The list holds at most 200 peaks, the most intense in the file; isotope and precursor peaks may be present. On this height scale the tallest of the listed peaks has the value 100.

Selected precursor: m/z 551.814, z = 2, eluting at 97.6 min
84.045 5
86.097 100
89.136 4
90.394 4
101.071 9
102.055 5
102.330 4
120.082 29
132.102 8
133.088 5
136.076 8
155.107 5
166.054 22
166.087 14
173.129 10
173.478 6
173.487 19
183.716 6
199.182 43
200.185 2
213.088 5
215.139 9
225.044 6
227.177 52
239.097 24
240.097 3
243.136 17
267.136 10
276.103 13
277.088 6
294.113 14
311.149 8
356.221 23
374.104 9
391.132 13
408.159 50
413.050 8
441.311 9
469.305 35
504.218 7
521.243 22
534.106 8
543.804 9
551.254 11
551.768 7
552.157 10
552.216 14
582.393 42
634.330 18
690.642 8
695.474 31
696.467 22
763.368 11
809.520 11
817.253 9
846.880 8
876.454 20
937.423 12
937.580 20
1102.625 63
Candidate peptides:
* ILLELLNQM[+15.9949] (secure)
Modifications: oxidation on M9
Calculated monoisotopic mass: 1101.6104 Da
Cleavages seen: 7 of 8
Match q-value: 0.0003
From protein: 26S proteasome regulatory subunit 6B (PSMC4, P43686)
Stretches of unproven order: none
Assignments:
84.05,E-H2O immonium
86.10,L/I immonium
101.07,Q immonium
102.06,E immonium
166.05,y(1)+
199.18,a(2)+
200.19,a(2)+ isotope
215.14,internal LE-CO
227.18,b(2)+
243.14,internal LE
276.10,y(2)-H2O+
277.09,y(2)-NH3+
294.11,y(2)+
356.22,internal LLE
391.13,y(3)-NH3+
408.16,y(3)+
441.31,a(4)+
469.31,b(4)+
504.22,y(4)-NH3+
521.24,y(4)+
582.39,b(5)+
634.33,y(5)+
695.47,b(6)+
763.37,y(6)+
809.52,b(7)+
876.45,y(7)+
937.58,b(8)+
1102.63,precursor+

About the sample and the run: Sample organism: Homo sapiens. Sample details: run type: fraction series; strain: SK-N-MC expressing HLA-A*02:01; material: cells; health: Ewing sarcoma; treatment: untreated; extract: HLA class I peptides (bb7.2 immunoprecipitation); fraction: 5. The workflow contained no protease digestion step. Mass spectrometer used: Orbitrap Fusion.